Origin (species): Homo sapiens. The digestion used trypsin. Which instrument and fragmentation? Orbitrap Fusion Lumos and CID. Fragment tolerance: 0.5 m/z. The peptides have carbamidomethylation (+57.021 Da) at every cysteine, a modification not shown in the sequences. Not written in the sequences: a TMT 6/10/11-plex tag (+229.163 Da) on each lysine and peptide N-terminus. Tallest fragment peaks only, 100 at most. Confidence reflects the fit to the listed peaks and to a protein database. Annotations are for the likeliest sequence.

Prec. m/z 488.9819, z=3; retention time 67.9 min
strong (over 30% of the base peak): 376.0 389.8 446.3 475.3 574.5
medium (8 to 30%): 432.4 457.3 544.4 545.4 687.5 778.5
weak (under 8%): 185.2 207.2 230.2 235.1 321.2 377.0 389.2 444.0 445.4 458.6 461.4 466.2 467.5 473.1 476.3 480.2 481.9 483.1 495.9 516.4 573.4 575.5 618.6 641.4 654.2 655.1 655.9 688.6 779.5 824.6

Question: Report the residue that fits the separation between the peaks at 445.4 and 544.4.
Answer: That is a gap of 99.0, so it matches valine (V) (residue mass 99.1).

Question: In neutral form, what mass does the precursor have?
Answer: Subtract 1.00728 from the m/z and multiply the result by 3: 1463.924 Da.

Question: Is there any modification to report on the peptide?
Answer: No, none to report.

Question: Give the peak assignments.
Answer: y2 475.3 | y3 574.5 | y4 687.5 | y5 824.6 | y6++ 461.4 | b2 445.4 | b3 544.4 | b5 778.5 | b5++ 389.8 | b6++ 446.3 | b7++ 495.9 | y2-H2O 457.3 | prec-H2O+++ 483.1 | y2 iso1 476.3 | y3 iso1 575.5 | y4 iso1 688.6 | b5 iso1 779.5

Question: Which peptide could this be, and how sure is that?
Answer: SQVPHIVVK (confidence 99%)